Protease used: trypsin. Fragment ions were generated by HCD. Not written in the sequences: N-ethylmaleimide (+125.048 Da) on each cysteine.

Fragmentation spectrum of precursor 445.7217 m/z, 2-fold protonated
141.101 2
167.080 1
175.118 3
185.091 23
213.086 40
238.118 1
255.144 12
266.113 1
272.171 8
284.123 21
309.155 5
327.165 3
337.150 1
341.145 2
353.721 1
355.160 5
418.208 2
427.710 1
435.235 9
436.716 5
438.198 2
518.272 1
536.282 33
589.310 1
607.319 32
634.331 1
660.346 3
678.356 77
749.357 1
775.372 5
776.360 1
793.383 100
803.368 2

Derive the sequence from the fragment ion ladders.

For precursor m/z 445.7217 and charge 2+: neutral mass 889.429 Da.

y ions, from the C-terminus, starting at water plus a proton (19.018):
y1 175.118: +156.100 = R
y2 272.171: +97.053 = P
y3 435.235: +163.064 = Y
y4 536.282: +101.047 = T
y5 607.319: +71.037 = A
y6 678.356: +71.037 = A
y7 793.383: +115.027 = D
From the final y ion to the whole peptide (MH+): 97.05 = P

We read the b series from the N-terminus, starting from a proton (1.007):
b2 213.086: +212.079 = a gap, perhaps D + P
b3 284.123: +71.037 = A
b4 355.160: +71.037 = A

The peptide that matches is PDAATYPR, with a calculated mass of 889.429 Da.

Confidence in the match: 99%
Labelled peaks: y1 +R at 175.12 | y2 +P at 272.17 | y3 +Y at 435.24 | y4 +T at 536.28 | y5 +A at 607.32 | y6 +A at 678.36 | y7 +D at 793.38 | b2 +PD at 213.09 | b3 +A at 284.12 | b4 +A at 355.16 | y2-NH3 at 255.14 | y3-NH3 at 418.21 | y4-H2O at 518.27 | y5-H2O at 589.31 | y6-H2O at 660.35 | y7-H2O at 775.37 | y7-NH3 at 776.36 | b3-H2O at 266.11 | b4-H2O at 337.15 | b5-H2O at 438.20 | a2 at 185.09 | a4 at 327.17 | precursor-H2O 2+ at 436.72